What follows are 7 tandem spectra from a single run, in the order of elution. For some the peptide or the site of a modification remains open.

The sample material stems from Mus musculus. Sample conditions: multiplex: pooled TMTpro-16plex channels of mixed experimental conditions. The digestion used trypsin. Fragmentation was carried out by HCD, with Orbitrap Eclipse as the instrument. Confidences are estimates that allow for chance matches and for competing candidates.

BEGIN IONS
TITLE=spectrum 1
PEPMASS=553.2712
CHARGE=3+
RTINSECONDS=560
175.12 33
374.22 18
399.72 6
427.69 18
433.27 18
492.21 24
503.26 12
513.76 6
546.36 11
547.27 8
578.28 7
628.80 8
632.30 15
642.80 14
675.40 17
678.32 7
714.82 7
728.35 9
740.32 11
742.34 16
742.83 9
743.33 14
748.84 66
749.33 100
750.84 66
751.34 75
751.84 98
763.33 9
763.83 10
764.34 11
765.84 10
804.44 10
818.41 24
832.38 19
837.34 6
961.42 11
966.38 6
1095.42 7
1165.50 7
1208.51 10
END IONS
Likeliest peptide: [TMTpro]-QLEEAEEEAQR with a sodium ion in place of a proton (+21.982 Da); the site is not settled
Confidence in the match: good, 90%
Explained peaks: {"175.12": "y1", "374.22": "y3", "427.69": "y7²⁺", "433.27": "b1", "492.21": "y8²⁺", "503.26": "y4", "546.36": "b2", "547.27": "prec-H2O³⁺", "632.30": "y5", "675.40": "b3", "804.44": "b4", "837.34": "y7-NH3", "966.38": "y8-NH3", "1095.42": "y9-NH3", "1208.51": "y10-NH3"}

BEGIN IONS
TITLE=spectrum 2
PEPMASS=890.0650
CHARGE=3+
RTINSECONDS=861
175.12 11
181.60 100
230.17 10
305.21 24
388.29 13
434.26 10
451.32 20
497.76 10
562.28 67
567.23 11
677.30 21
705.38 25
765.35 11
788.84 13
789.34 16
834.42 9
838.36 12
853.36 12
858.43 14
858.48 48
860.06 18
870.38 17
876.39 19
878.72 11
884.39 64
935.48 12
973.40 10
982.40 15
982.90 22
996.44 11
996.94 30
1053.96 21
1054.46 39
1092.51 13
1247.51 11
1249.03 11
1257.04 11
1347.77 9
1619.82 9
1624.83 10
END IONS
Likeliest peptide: [TMTpro]-REDEEESLNEVGYDDIGGC[Carbamidomethyl]R with a sodium ion in place of a proton (+21.982 Da) (unlocalised)
Confidence in the match: tentative, 40%
Explained peaks: {"175.12": "y1", "305.21": "whole tag", "562.28": "y5", "567.23": "y10²⁺", "677.30": "y6", "705.38": "b3", "788.84": "y14²⁺", "789.34": "y14²⁺ isotope", "834.42": "b4", "853.36": "y15²⁺", "884.39": "prec-NH3³⁺", "973.40": "y17-H2O²⁺", "982.40": "y17²⁺", "982.90": "y17²⁺ isotope", "996.44": "b14²⁺", "1053.96": "b15²⁺", "1054.46": "b15²⁺ isotope", "1092.51": "b6"}

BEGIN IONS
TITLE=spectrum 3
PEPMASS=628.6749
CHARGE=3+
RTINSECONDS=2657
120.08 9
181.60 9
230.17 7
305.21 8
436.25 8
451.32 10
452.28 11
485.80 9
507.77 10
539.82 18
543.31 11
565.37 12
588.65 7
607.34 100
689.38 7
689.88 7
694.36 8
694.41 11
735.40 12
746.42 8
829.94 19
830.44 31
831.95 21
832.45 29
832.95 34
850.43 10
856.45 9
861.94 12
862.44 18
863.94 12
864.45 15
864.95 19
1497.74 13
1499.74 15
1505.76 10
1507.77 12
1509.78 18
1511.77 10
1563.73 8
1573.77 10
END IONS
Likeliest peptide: [TMTpro]-MALDDM[Oxidation]ISTLK[TMTpro] and a sodium ion in place of a proton (+21.982 Da), position not fixed by the fragments
Confidence in the match: tentative, 40%
Explained peaks: {"305.21": "whole tag", "436.25": "b1", "451.32": "y1", "607.34": "prec-CH4SO³⁺", "689.38": "y9²⁺", "689.88": "y9²⁺ isotope", "735.40": "b4"}

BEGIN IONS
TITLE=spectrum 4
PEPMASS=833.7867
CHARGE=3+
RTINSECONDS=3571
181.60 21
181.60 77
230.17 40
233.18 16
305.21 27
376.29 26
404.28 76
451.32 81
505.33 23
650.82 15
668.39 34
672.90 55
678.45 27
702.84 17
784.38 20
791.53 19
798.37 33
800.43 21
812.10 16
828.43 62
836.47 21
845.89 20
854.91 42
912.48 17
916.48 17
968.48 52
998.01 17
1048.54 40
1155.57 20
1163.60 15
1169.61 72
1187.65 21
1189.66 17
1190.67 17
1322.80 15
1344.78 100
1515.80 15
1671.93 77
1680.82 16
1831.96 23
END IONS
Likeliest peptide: unknown

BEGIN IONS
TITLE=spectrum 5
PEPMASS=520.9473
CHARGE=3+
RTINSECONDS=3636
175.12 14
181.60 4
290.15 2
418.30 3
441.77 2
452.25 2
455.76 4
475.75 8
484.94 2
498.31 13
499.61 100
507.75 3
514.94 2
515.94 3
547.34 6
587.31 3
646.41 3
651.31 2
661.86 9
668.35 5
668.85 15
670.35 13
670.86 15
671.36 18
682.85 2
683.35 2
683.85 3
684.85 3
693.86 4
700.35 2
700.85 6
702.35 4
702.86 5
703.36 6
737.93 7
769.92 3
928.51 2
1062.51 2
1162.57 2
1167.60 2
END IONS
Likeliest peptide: [TMTpro]-IEVIEIM[Oxidation]TDR, carrying a sodium ion in place of a proton (+21.982 Da) at an undetermined site
Confidence in the match: tentative, 40%
Explained peaks: {"175.12": "y1", "290.15": "y2", "418.30": "b1", "475.75": "y8-CH4SO²⁺", "499.61": "prec-CH4SO³⁺", "507.75": "y8²⁺", "514.94": "prec-H2O³⁺", "547.34": "b2", "587.31": "y5-CH4SO", "646.41": "b3", "651.31": "y5"}

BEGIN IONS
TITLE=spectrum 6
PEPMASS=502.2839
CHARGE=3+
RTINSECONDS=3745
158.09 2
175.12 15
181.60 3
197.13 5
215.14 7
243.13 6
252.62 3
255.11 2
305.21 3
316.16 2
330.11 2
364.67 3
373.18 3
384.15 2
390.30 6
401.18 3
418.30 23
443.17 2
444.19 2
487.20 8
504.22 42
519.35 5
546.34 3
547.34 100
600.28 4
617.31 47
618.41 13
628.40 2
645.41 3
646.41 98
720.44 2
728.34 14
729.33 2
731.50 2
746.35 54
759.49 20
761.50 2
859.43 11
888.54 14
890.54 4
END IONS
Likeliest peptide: [TMTpro]-IEVIEIMTD[Dehydrated]R
Confidence in the match: fair, 75%
Other contenders: [TMTpro]-IEVIEIMT[Dehydrated]DR [speculative, 15%]
Positional isomers that this scan does not fully resolve.
Explained peaks (first sequence): {"158.09": "y1-NH3", "175.12": "y1", "215.14": "internal IE-CO", "243.13": "internal IE", "252.62": "y4²⁺", "255.11": "y2-NH3", "305.21": "whole tag", "330.11": "internal MTD[Dehydrated]", "364.67": "y6-H2O²⁺", "373.18": "y3", "390.30": "a1", "418.30": "b1", "487.20": "y4-NH3", "504.22": "y4", "519.35": "a2", "547.34": "b2", "600.28": "y5-NH3", "617.31": "y5", "618.41": "a3", "628.40": "b3-H2O", "646.41": "b3", "728.34": "y6-H2O", "729.33": "y6-NH3", "731.50": "a4", "746.35": "y6", "759.49": "b4", "859.43": "y7", "888.54": "b5"}

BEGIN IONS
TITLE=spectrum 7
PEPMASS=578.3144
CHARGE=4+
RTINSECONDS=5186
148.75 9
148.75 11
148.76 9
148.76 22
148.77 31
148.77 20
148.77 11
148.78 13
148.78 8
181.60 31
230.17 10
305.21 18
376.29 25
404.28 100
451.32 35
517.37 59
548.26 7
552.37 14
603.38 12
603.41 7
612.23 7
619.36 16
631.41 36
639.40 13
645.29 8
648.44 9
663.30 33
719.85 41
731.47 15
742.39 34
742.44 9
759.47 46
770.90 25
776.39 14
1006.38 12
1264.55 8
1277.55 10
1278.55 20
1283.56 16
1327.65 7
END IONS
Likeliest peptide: [TMTpro]-VINQILTEMDGMSTK[TMTpro], carrying a sodium ion in place of a proton (+21.982 Da) at an undetermined site
Confidence in the match: good, 90%
Explained peaks: {"305.21": "whole tag", "376.29": "a1", "404.28": "b1", "451.32": "y1", "517.37": "b2", "552.37": "y2", "603.41": "a3", "631.41": "b3", "639.40": "y3", "663.30": "y9²⁺", "719.85": "y10²⁺", "731.47": "a4", "742.44": "b4-NH3", "759.47": "b4", "776.39": "y11²⁺"}